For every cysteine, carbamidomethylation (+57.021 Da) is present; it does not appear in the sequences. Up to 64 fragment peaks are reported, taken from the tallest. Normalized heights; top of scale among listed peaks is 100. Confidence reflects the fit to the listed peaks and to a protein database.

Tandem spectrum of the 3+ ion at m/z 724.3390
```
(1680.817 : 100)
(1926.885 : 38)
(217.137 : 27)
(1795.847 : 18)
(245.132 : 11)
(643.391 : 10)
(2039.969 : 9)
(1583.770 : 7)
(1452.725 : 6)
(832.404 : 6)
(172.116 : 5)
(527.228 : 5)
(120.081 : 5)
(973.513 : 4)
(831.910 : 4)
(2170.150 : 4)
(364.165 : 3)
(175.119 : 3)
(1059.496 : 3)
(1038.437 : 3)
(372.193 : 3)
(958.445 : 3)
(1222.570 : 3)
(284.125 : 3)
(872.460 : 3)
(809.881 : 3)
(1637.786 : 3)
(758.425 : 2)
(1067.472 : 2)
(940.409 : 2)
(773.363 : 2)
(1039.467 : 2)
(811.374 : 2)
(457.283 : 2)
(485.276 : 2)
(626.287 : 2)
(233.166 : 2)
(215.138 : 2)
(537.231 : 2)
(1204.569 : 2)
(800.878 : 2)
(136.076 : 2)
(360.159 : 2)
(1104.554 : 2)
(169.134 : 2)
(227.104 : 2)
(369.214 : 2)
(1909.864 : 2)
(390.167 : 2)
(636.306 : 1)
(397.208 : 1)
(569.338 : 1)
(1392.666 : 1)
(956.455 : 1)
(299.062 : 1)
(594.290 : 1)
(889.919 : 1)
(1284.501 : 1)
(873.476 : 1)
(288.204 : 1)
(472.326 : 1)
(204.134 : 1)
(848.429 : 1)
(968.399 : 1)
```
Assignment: no reliable match

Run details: Organisms in this study: Spodoptera frugiperda and Trichoplusia ni. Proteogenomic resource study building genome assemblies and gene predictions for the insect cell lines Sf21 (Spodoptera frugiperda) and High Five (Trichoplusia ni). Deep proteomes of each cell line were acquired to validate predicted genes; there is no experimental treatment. Sample details: strain: High Five; material: cells; extract: tryptic peptides, high pH reversed-phase prefractionated; method: MaxQuant Andromeda peak list, HCD FTMS. The protease used was trypsin. Note that fragments of known charge are reported as if singly charged.